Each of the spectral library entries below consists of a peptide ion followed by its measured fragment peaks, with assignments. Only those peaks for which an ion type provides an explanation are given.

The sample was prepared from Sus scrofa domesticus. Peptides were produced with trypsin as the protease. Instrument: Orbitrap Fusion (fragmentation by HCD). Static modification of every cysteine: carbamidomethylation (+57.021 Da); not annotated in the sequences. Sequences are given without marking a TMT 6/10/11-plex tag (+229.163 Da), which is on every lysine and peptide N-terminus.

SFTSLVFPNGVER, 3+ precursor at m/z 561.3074
102.055 15 E immonium
120.081 95 F immonium
175.119 33 y1
230.170 100 intact tag
269.124 15 internal PNG
336.177 12 y6++
460.250 14 y4
464.269 11 b2
557.266 11 y5-NH3
565.318 16 b3
574.294 34 y5
624.354 14 a4
634.339 50 b4-H2O
652.349 88 b4
671.346 92 y6
737.437 20 a5
747.424 18 b5-H2O
765.432 70 b5
818.413 30 y7
864.501 20 b6
917.480 9 y8
Est. probability: 99%

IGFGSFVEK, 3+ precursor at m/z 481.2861
102.055 2 E immonium
120.081 100 F immonium
177.102 2 internal GF-CO
201.123 4 internal VE-CO
205.097 10 internal GF
229.118 2 internal VE
230.170 45 intact tag
244.157 3 y2-H2O++
315.259 12 a1
343.254 16 b1
376.276 56 y1
400.276 38 b2
487.307 14 y2-H2O
505.318 85 y2
519.349 9 a3
547.344 19 b3
663.402 31 a5
673.386 32 b5-H2O
691.397 50 b5
810.470 25 a6
820.455 4 b6-H2O
838.465 12 b6
Est. probability: 98%

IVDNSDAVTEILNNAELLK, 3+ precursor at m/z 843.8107
102.055 13 E immonium
230.170 59 intact tag
343.254 13 b1
376.276 100 y1
442.322 16 b2
489.360 52 y2
557.349 15 b3
602.444 28 y3
731.485 29 y4
802.523 20 y5
873.451 70 b6
944.490 67 b7
1030.611 20 y7
1043.561 22 b8
1273.644 20 b10
Est. probability: 99%